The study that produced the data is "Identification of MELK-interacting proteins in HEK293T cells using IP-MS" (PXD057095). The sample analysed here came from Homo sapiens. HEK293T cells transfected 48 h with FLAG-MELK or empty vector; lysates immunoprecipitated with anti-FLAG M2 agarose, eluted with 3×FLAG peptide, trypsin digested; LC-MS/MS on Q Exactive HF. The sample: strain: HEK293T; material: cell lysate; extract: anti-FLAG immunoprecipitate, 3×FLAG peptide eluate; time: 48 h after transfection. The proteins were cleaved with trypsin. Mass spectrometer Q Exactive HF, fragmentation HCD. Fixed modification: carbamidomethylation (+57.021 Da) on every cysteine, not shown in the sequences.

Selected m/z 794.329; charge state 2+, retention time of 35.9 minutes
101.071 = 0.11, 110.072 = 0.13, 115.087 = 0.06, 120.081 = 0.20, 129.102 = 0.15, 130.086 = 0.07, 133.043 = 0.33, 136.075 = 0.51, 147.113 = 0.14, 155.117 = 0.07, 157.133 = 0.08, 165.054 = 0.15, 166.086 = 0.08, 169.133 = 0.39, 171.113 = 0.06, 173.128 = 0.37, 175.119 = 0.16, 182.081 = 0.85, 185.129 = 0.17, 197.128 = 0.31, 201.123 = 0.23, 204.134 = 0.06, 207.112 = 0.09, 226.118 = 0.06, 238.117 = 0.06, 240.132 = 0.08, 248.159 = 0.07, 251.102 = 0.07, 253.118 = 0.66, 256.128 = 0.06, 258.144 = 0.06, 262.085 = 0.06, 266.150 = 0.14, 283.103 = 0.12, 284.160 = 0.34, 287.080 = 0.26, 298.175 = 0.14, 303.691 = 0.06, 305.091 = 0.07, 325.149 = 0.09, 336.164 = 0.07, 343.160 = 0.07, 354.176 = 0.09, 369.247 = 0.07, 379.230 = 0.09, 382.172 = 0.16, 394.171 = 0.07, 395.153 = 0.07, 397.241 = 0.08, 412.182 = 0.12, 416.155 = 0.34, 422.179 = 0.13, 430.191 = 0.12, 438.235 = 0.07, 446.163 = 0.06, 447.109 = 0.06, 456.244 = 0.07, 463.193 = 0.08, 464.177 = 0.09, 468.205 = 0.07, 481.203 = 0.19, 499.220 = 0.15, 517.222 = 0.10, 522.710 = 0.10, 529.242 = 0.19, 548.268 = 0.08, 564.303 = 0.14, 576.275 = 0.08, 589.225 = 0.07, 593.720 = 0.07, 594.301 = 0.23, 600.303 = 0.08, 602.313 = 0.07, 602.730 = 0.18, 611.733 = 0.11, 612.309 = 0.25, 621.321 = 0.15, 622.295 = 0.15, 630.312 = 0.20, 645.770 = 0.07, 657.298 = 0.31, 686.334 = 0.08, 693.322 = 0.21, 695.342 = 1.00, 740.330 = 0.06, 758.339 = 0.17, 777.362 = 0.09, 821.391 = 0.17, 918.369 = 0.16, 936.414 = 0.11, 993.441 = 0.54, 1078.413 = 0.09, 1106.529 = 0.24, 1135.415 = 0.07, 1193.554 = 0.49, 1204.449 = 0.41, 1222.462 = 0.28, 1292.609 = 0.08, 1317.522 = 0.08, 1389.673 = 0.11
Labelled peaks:
y1 +Y: 182.081
y2 +A: 253.118
b3 +DYH: 416.155
b4 +L: 529.242
b5 +Q: 657.298
b6 +T: 758.339
b7 +C: 918.369
b8 +C: 1078.413
b9 +G: 1135.415
b10 +S: 1222.462
b10(2+): 611.733
b6-18: 740.330
b10-18: 1204.449
b10-18(2+): 602.730
b11-18: 1317.522
a2: 251.102
GSL-18 internal: 240.132
GSL internal: 258.144
CGS-18 internal: 287.080
CGS internal: 305.091
Imm-Q: 101.071
Imm-H: 110.072
Imm-C(cam): 133.043
Imm-Y: 136.075
Best match: DYHLQTCCGSLAY
Conf.: firm, 99%
Other contenders: none found
Modified residues: only the fixed ones
Monoisotopic mass: 1586.6494 Da
Explained intensity: 34%
From protein: Maternal embryonic leucine zipper kinase (MELK, Q14680)
Cleavage: one end was not made by the enzyme
Residues whose order the peaks leave open: D1-H3